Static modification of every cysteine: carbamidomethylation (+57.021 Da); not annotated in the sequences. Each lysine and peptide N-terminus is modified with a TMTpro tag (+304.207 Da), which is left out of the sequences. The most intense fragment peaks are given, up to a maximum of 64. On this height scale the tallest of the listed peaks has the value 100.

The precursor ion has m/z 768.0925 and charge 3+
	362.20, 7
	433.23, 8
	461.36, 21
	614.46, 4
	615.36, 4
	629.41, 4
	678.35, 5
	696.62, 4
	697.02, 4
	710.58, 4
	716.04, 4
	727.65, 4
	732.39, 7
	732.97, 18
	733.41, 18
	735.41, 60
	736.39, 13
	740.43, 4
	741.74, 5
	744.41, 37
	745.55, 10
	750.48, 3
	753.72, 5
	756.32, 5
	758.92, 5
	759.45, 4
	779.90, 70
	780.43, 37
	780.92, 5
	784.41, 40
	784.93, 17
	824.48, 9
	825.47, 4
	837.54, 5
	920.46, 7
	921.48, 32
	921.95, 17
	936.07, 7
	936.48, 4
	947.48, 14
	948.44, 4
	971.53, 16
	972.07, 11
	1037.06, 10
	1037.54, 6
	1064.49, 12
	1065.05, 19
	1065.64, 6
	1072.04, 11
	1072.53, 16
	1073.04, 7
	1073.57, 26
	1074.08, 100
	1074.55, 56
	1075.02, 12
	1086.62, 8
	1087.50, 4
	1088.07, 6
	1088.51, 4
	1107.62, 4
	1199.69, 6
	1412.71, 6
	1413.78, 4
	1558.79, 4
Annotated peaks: 735.41 (y6), 947.48 (y8 +PD), 716.04 (y12^2), 1558.79 (y14 +GA), 779.90 (y14^2), 837.54 (y15^2 +D), 921.48 (y17^2 +PA), 362.20 (b1 +G), 461.36 (b2 +V), 629.41 (b4 +PA), 744.41 (b5 +D), 1086.62 (b9), 1199.69 (b10 +I), 784.41 (b13^2 +RPD), 936.07 (b16^2 +GFV), 1065.05 (b18^2 +AW), 433.23 (a2), 736.39 (y6+i), 745.55 (b5+i), 948.44 (y8+i), 1087.50 (b9+i)
Putative IDs:
* GVPADGATLIRPDGFVAWR: 99%
Modifications: only the fixed ones
Formula: C99[13C]7H165N27[15N]2O28
Error: +0.1 ppm
Matched intensity: 42%
Bonds covered: 11 of 18
From protein: Monooxygenase (KY5_6676, A0A291QJQ1)
Residues: 507-525
Protein's organism: Streptomyces formicae
Neutral mass: 2301.256 Da
Termini: one end was not made by the enzyme
Residues whose order the peaks leave open: P3-A4, G6-A7, T8-L9, P12-D13, G14-V16, A17-W18

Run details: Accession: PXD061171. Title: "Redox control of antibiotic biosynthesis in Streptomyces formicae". Species of origin: Streptomyces formicae. Proteins were subjected to digestion with trypsin. Measured on Orbitrap Eclipse (CID). Fragment tolerance: 0.5 m/z.